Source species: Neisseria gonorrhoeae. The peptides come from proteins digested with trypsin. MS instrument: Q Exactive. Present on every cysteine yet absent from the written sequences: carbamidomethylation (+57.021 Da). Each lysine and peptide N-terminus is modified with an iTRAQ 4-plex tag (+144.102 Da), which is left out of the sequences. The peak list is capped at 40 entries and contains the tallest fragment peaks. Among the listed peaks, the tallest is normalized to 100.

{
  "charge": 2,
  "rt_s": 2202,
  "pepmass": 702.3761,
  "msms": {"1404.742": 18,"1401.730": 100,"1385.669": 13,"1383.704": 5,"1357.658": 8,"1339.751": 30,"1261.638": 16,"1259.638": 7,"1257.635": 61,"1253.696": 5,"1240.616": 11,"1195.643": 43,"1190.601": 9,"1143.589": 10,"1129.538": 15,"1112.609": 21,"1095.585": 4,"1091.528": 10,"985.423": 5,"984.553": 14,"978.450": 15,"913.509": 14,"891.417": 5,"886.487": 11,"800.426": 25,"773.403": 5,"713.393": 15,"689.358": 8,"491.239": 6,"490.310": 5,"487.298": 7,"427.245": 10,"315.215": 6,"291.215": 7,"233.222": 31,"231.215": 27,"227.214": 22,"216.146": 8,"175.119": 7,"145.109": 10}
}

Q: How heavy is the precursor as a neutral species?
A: 1402.738 Da, from (m/z − 1.00728) × 2.

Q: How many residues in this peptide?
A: Length: 11 residues.

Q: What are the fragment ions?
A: y1+ = 175.119 | y4+ = 487.298 | y6+ = 713.393 | y7+ = 800.426 | y8+ = 913.509 | y9+ = 984.553 | y10+ = 1112.609 | b3+ = 491.239 | y10-NH3+ = 1095.585 | b3-CH4SO+ = 427.245 | whole tag = 145.109

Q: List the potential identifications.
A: M(ox)QAISPELQAR [confident, 99%]

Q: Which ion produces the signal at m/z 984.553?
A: The peak at m/z 984.553 is the ion y9+, which here means the last 9 residues (AISPELQAR), charge 1+.

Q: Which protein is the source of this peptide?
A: 3-deoxy-D-manno-octulosonate 8-phosphate phosphatase KdsC (kdsC, A0AB74ETP0), residues 10 to 20.

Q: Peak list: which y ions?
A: y1, y4, y6, y7, y8, y9 and y10.

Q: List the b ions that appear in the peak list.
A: b3.